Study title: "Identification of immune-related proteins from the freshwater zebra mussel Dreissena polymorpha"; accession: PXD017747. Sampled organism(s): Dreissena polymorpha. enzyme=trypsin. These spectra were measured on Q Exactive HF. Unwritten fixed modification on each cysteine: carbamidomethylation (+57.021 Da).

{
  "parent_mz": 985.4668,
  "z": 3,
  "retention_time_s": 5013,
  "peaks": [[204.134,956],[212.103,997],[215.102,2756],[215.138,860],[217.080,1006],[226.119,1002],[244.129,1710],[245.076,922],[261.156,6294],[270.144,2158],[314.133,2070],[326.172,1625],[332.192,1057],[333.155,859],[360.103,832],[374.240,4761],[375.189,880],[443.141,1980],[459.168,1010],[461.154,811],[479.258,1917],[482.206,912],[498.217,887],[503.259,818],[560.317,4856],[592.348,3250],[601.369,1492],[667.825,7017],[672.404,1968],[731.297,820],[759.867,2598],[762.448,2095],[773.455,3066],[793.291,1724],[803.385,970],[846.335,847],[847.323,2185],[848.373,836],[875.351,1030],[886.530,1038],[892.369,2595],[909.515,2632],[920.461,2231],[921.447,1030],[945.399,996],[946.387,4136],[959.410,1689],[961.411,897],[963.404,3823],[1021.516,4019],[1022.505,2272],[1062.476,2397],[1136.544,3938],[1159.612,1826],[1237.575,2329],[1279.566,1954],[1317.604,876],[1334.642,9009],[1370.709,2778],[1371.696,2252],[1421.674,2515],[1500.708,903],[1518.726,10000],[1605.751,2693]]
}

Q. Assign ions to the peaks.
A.
b2	215.102
int(DT)	217.080
y2-NH3	244.129
int(DE)	245.076
y2	261.156
int(PTD)	314.133
int(FNA)	333.155
int(DED)	360.103
y3	374.240
int(SSLS)	375.189
b4	459.168
int(DEDT)	461.154
int(PSPTD)	498.217
y4	560.317
y11^2+	667.825
y13^2+	759.867
y14^2+	803.385
b8-NH3	875.351
b8	892.369
y7	920.461
b9-H2O	945.399
b9-NH3	946.387
b9	963.404
y8	1021.516
b10	1062.476
y9	1136.544
y10	1237.575
y11-NH3	1317.604
y11	1334.642
y12	1421.674
y13-H2O	1500.708
y13	1518.726
y14	1605.751

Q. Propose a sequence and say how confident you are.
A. VDEDTFNAAVSSLSPSPTDTCSLWLNK
Chance of being right: 99%
Other contenders: none

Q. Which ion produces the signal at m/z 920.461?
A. What appears at m/z 920.461 is y7, namely the last 7 residues (CSLWLNK), charge 1+.

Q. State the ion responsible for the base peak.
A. The peak at m/z 1518.726 belongs to y13, i.e. the last 13 residues (PSPTDTCSLWLNK), charge 1+.